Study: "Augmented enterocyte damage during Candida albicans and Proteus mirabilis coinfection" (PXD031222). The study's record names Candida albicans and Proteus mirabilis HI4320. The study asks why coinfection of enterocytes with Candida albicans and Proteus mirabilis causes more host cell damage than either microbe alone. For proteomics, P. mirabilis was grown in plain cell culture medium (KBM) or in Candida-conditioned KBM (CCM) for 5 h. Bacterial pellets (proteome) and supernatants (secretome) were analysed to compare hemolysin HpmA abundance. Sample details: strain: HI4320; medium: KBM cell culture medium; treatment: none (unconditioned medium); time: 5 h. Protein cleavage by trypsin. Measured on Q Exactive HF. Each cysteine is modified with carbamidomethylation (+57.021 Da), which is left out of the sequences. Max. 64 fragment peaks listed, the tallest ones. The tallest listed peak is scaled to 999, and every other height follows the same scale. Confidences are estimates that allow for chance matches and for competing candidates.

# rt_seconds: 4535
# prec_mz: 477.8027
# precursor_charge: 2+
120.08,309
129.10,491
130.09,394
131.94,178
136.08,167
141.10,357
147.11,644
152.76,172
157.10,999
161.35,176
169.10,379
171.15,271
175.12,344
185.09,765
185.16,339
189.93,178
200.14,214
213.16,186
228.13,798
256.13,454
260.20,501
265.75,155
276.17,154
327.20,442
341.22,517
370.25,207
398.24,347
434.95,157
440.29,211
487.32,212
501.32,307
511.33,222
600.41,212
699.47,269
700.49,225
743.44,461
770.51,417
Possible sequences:
1) SPAVLNLIK (prob. 99%)
Modified residues: none
Molecular formula: C44H79N11O12
Calculated monoisotopic mass: 953.5910 Da
Error: -0.1 ppm
Matched intensity: 70%
Backbone bonds with an ion: 6 of 8
Organism: Proteus mirabilis
Cleavage: one end was not made by the enzyme
Order not fixed by the main ion series: S1-P2, N6-L7
Identified fragments:
ion	m/z
y1	147.11
y2	260.20
y4	487.32
y5	600.41
y6	699.47
y7	770.51
b2	185.09
b3	256.13
y1-H2O	129.10
y1-NH3	130.09
a2	157.10
a3	228.13
internal PA-CO	141.10
internal PA	169.10
internal VL-CO	185.16
internal VL	213.16
internal VLN	327.20
internal LNL	341.22
internal AVLN	398.24
internal VLNL	440.29